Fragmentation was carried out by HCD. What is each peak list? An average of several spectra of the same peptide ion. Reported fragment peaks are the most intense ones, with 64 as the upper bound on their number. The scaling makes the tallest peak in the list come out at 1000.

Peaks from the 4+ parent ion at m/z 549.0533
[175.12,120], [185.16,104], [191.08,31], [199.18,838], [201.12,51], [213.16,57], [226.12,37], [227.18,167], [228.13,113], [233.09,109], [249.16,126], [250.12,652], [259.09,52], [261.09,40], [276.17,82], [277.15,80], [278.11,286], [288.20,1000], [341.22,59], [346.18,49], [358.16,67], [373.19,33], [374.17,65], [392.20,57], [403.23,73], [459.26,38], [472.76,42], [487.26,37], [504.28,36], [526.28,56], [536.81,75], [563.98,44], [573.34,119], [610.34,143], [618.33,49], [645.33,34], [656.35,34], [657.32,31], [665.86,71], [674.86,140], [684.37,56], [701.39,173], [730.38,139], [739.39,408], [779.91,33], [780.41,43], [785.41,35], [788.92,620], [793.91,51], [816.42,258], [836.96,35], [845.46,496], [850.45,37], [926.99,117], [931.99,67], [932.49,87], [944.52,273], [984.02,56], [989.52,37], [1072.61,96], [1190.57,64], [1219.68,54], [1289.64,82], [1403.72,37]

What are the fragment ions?
  175.12 y_1
  185.16 int. LV-CO
  199.18 a_2
  213.16 int. LV
  227.18 b_2
  228.13 int. IN
  249.16 int. YL-CO
  250.12 int. NY-CO
  259.09 int. EE
  276.17 int. FK
  277.15 int. YL
  278.11 int. NY
  288.20 y_2
  341.22 b_3
  358.16 int. VEE
  403.23 y_3
  472.76 y_8++
  487.26 b_4-NH3
  504.28 b_4
  526.28 y_13+++
  536.81 y_9++
  563.98 y_14+++
  573.34 y_5
  610.34 y_10++
  618.33 y_15+++
  656.35 y_16+++
  665.86 y_11-H2O++
  674.86 y_11++
  684.37 y_6-NH3
  701.39 y_6
  730.38 y_12-H2O++
  739.39 y_12++
  779.91 y_13-H2O++
  780.41 y_13-NH3++
  788.92 y_13++
  816.42 y_7
  836.96 y_14-NH3++
  926.99 y_15++
  944.52 y_8
  984.02 y_16++
  1072.61 y_9
  1219.68 y_10

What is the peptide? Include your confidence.
LINYLVEEFKKDQGIDLR
Confidence in the match: very strong, 99%

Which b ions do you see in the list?
b2, b3 and b4.

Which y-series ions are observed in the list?
y1, y2, y3, y5, y6, y7, y8, y9, y10, y11, y12, y13, y14, y15 and y16.

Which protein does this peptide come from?
Chaperone protein DnaK (dnaK, P0A6Y8), residues 236 to 253.

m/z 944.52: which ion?
m/z 944.52: y_8, the last 8 residues (KDQGIDLR), charge 1+.